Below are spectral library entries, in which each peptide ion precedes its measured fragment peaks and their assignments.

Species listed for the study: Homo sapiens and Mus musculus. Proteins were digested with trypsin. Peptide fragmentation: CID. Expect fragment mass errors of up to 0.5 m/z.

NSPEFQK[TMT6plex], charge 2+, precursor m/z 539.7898
202.17 2
227.02 1
374.18 1
376.29 8 [y1]
411.18 1
427.91 1
430.65 3
439.22 100 [y5^2]
439.86 5
473.63 1
482.75 4 [y6^2]
504.34 7 [y2]
522.94 1
527.73 1
530.30 2
530.93 27 [p-H2O^2]
558.23 2 [b5-NH3]
575.34 2
651.24 4 [y3]
703.24 4 [b6]
877.43 6 [y5]
Certainty: 99%

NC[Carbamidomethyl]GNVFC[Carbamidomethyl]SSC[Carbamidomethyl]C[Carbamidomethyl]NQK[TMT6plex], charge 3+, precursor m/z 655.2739
275.11 8 [b2]
338.06 7
376.35 44 [y1]
377.27 5 [y1 iso1]
381.07 5
389.75 9 [y4^2]
403.37 4
461.11 4
469.23 6
469.86 19 [y5^2]
487.33 5 [y2-NH3]
504.39 20 [y2]
505.05 5
513.24 26 [y6^2]
528.24 10 [b5-NH3]
539.05 9
545.19 63 [b5]
546.06 8 [b5 iso1]
548.35 24
556.18 8
556.87 61 [y7^2]
582.54 6
584.69 5 [b10-H2O^2]
600.83 4
603.18 5
607.37 8
611.21 4
612.65 4
613.48 10
618.45 18 [y3]
619.67 11
622.82 4
623.67 7
627.21 4
628.41 17
632.19 4
636.92 45 [y8^2]
637.90 26
643.07 9
643.82 32
646.30 10
647.12 4
675.36 11 [b6-NH3]
692.28 20 [b6]
701.81 32
708.41 4
710.43 100 [y9^2]
744.97 4
777.76 5
778.50 6 [y4]
786.43 4
794.88 32 [b13^2]
835.22 16
836.76 10
846.13 6
852.29 27 [b7]
859.03 4
916.27 4
921.34 4
938.12 5
939.17 4
1008.48 4
1026.39 6 [b9]
1151.81 4
Certainty: 99%